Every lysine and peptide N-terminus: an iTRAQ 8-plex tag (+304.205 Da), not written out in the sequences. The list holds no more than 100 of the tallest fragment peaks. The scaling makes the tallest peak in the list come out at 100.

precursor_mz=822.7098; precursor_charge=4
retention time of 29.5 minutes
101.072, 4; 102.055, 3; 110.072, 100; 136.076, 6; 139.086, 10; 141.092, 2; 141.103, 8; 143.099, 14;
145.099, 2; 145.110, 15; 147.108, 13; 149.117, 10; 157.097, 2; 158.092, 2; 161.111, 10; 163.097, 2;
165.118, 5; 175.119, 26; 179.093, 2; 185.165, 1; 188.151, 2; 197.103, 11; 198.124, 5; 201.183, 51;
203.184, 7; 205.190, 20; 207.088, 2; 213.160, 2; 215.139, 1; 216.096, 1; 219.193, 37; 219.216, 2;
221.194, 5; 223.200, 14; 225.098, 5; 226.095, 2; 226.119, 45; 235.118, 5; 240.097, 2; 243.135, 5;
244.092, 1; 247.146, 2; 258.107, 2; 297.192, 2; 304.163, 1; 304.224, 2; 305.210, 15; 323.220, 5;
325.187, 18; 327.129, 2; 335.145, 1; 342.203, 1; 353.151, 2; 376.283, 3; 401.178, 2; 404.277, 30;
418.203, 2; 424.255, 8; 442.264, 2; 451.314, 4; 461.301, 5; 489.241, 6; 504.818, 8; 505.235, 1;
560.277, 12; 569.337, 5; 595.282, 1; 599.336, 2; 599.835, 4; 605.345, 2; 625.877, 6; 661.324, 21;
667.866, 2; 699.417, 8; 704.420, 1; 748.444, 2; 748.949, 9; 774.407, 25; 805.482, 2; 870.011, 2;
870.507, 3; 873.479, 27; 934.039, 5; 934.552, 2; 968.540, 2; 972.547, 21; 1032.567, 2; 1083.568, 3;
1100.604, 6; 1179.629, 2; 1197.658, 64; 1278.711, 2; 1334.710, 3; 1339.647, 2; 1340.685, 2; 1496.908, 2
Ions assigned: y1 175.12; y2 304.16; y3 418.20; y4 489.24; y5 560.28; y6 661.32; y7 774.41; y8 873.48; y9 972.55; y10 1100.60; y11 1197.66; y11^2 599.34; y12 1334.71; y12^2 667.87; b1 404.28; b2 461.30; b4^2 504.82; b5^2 569.34; b6^2 625.88; b7^2 699.42; b8 1496.91; b8^2 748.95; b9^2 805.48; b10^2 870.01; b11^2 934.04; y1-NH3 158.09; y3-NH3 401.18; y10-NH3 1083.57; y11-H2O 1179.63; b12-H2O^2 968.54; a1 376.28; int VL-CO 185.17; int SH-CO 197.10; int PQ-CO 198.12; int SH-H2O 207.09; int VL 213.16; int LT 215.14; int QS 216.10; int SH 225.10; int PQ 226.12; int HP 235.12; int EQ-H2O 240.10; int EL 243.14; int NE 244.09; int FV 247.15; int EQ 258.11; int PQV 325.19; int VLE 342.20; int PQVV 424.26; immonium Q 101.07; immonium E 102.06; immonium H 110.07; cleaved tag 305.21; b10^2 M+1 870.51
Putative peptide: VGKDELFVLEQSHPQVVLTAANER
Posterior probability: 99%
Theoretical neutral mass: 3286.8135 Da | Error: -1.0 ppm | Backbone bonds with an ion: 22 of 23 | Measured neutral mass: 3286.810 Da | Stretches of unproven order: K3-D4

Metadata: Organism(s): Acanthochromis polyacanthus. Experimental condition: material: whole brain; time: juvenile, 5 weeks old; extract: protein, tryptic peptides, SCX fractionated; mixed channels: control and elevated CO2 (short-term, long-term, inter-generational) for sensitive and tolerant parental phenotypes. The proteins underwent trypsin digestion. Mass spectrometer: Q Exactive HF.